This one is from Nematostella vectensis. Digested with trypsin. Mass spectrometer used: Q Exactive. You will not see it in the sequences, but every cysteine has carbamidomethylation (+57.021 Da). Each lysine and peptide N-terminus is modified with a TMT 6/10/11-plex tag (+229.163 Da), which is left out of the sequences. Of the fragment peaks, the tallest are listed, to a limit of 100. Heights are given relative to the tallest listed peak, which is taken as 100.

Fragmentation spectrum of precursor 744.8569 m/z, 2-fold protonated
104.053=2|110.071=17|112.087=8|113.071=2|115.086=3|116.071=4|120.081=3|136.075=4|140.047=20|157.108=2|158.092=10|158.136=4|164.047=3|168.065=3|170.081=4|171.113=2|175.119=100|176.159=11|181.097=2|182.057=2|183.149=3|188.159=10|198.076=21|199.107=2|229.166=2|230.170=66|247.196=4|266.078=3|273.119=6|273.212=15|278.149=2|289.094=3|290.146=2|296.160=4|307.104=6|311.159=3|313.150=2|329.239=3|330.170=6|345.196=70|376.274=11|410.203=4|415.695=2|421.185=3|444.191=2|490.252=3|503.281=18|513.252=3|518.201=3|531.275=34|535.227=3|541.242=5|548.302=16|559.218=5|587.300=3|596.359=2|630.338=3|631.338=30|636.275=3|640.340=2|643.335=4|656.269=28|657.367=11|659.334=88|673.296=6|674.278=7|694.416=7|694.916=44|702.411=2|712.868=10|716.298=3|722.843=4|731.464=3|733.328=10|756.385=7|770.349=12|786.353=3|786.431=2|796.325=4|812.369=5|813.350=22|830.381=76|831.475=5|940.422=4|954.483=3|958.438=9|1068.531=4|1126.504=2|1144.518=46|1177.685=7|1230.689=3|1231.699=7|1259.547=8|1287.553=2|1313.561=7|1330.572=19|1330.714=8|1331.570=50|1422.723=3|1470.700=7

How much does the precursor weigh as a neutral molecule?
M = (m/z − 1.00728) × 2 = 1487.699 Da.

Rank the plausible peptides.
DWQPPTNMDR
Certainty: very high
Could also be: -

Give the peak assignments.
104.053 -> imm(M), 112.087 -> imm(R-NH3), 157.108 -> y1-H2O, 158.092 -> y1-NH3, 171.113 -> internal PT-CO, 175.119 -> y1, 181.097 -> internal PT-H2O, 199.107 -> internal PT, 230.170 -> tag ion, 273.119 -> y2-NH3, 278.149 -> internal PPT-H2O, 290.146 -> y2, 296.160 -> internal PPT, 313.150 -> internal PTN, 345.196 -> b1, 410.203 -> internal PPTN, 415.695 -> y7^2, 421.185 -> y3, 444.191 -> internal PTNM, 503.281 -> a2, 518.201 -> y4-NH3, 531.275 -> b2, 535.227 -> y4, 541.242 -> internal PPTNM, 559.218 -> internal PTNMD, 631.338 -> a3, 636.275 -> y5, 656.269 -> internal PPTNMD, 659.334 -> b3, 716.298 -> y6-NH3, 733.328 -> y6, 756.385 -> b4, 812.369 -> y7-H2O, 813.350 -> y7-NH3, 830.381 -> y7, 940.422 -> y8-H2O, 954.483 -> b6, 958.438 -> y8, 1068.531 -> b7, 1126.504 -> y9-H2O, 1144.518 -> y9

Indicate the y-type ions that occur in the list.
y1, y2, y3, y4, y5, y6, y7, y8 and y9.

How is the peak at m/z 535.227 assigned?
m/z 535.227 = y4; the last 4 residues (NMDR), charge 1+.

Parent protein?
Uncharacterized protein (NEMVEDRAFT_v1g146215, A7T517), residues 59 to 68.

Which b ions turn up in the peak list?
b1, b2, b3, b4, b6 and b7.